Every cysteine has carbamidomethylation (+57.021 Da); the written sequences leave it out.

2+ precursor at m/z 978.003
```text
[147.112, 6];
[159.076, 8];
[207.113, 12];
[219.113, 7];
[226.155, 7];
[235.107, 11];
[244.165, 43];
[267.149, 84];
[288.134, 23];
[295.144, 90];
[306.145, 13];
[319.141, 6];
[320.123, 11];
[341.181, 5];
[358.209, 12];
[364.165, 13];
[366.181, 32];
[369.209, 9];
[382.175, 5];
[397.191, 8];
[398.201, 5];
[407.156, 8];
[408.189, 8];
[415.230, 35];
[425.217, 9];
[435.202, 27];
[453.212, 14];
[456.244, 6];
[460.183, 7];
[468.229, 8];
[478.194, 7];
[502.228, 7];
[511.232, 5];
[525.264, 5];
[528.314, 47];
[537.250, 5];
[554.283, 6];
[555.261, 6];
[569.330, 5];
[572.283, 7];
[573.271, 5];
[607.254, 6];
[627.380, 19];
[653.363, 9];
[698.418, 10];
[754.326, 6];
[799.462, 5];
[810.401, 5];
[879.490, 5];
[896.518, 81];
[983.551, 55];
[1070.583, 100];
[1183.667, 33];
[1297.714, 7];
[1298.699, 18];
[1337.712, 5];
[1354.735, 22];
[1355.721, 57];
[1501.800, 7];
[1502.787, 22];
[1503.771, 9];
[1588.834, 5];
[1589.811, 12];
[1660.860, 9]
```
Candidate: FFASFGN(deam)LSSPTAVLGNPK
Chance of being right: 0.95
PTMs: deamidation on N7 | Formula: C91H135N21O27 | Measured neutral mass: 1953.991 Da
Peak labels: 147.11 y1+; 244.17 y2+; 358.21 y3+; 415.23 y4+; 528.31 y5+; 627.38 y6+; 698.42 y7+; 799.46 y8+; 896.52 y9+; 983.55 y10+; 1070.58 y11+; 1183.67 y12+; 1298.70 y13+; 1355.72 y14+; 1502.79 y15+; 1589.81 y16+; 1660.86 y17+; 295.14 b2+; 366.18 b3+; 453.21 b4+; 226.16 y2-H2O+; 341.18 y3-NH3+; 398.20 y4-NH3+; 879.49 y9-NH3+; 1337.71 y14-H2O+; 435.20 b4-H2O+; 754.33 b7-H2O+; 267.15 a2+; 425.22 a4+; 159.08 internal AS; 207.11 internal SF-CO; 219.11 internal FA; 235.11 internal SF; 288.13 internal FAS-H2O; 306.15 internal FAS; 320.12 internal FGN(deam); 407.16 internal SFGN(deam)

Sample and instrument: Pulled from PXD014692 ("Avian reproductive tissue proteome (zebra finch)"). The sample derives from Taeniopygia guttata. Sample details: run type: fraction series; extract: RIPA buffer protein extract, SDS-PAGE in-gel tryptic digest. The protease used was trypsin. Tandem mass spectra were obtained on Q Exactive by means of HCD fragmentation.